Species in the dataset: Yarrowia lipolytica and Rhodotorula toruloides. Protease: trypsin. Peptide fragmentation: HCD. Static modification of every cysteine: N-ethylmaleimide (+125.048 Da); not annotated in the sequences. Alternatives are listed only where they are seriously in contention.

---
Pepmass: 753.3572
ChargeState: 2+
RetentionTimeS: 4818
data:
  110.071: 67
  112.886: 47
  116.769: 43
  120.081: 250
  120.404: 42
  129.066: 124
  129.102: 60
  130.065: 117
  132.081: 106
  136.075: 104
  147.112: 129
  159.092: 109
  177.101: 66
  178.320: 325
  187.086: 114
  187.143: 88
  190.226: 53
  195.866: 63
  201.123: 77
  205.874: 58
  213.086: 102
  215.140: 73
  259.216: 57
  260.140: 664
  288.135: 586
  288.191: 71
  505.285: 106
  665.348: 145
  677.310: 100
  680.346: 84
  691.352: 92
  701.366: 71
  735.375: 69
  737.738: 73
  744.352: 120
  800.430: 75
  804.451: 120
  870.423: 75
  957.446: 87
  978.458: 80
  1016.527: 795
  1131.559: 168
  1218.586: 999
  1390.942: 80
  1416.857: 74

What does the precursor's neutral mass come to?
Take the m/z, subtract 1.00728, multiply what remains by 2, and you get 1504.700 Da.

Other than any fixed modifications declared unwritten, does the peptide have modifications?
Nope.

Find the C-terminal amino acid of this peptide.
Lysine [K].

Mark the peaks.
y1 +K (147.112), y4 +QMV (505.285), y5 +W (691.352), y6 +L (804.451), y8 +PD (1016.527), y9 +D (1131.559), y10 +S (1218.586), b2 +TW (288.135), y1-H2O (129.102), a2 (260.140), parent-H2O^2 (744.352), DP internal (213.086), immonium W (159.092)

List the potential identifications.
TWSDPDLWQMVK
Probability correct: 0.99

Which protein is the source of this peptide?
Transcription initiation factor TFIID subunit 4 (Rt10032_c05g2567, A0A511KDU1, Rhodotorula toruloides), residues 1409 to 1420; number of other genes with the same peptide: 3.

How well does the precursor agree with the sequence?
theoretical_mz=753.3583; error=-1.5 ppm.

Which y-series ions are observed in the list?
y1, y4, y5, y6, y8, y9 and y10.

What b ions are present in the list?
b2.